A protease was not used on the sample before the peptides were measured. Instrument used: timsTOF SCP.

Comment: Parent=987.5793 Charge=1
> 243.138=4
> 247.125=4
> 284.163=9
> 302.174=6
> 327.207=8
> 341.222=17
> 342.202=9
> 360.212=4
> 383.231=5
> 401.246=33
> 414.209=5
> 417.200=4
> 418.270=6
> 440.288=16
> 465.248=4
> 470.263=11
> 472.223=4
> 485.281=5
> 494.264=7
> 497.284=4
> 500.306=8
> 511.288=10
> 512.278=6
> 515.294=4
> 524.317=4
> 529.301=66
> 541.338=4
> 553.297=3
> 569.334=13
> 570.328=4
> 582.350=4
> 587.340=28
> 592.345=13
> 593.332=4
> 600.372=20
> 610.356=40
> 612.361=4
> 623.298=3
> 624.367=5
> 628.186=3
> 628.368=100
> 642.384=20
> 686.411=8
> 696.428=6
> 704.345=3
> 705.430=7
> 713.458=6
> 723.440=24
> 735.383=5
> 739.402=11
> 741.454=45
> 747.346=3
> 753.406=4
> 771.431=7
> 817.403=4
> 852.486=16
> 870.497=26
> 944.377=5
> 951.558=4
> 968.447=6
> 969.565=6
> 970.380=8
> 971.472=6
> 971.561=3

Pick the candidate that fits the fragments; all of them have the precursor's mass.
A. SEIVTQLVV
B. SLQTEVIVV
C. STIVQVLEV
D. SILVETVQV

It is C, STIVQVLEV.

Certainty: 99%
Explained peaks:
* 243.138 = internal LE
* 247.125 = y2
* 302.174 = b3
* 327.207 = internal VQV
* 341.222 = internal IVQ
* 342.202 = y3-H2O
* 360.212 = y3
* 383.231 = b4-H2O
* 401.246 = b4
* 440.288 = internal IVQV
* 470.263 = internal QVLE
* 511.288 = b5-H2O
* 512.278 = b5-NH3
* 529.301 = b5
* 569.334 = y5-H2O
* 570.328 = y5-H2O iso1
* 587.340 = y5
* 600.372 = a6
* 610.356 = b6-H2O
* 628.368 = b6
* 686.411 = y6
* 713.458 = a7
* 723.440 = b7-H2O
* 741.454 = b7
* 852.486 = b8-H2O
* 870.497 = b8
* 969.565 = p-H2O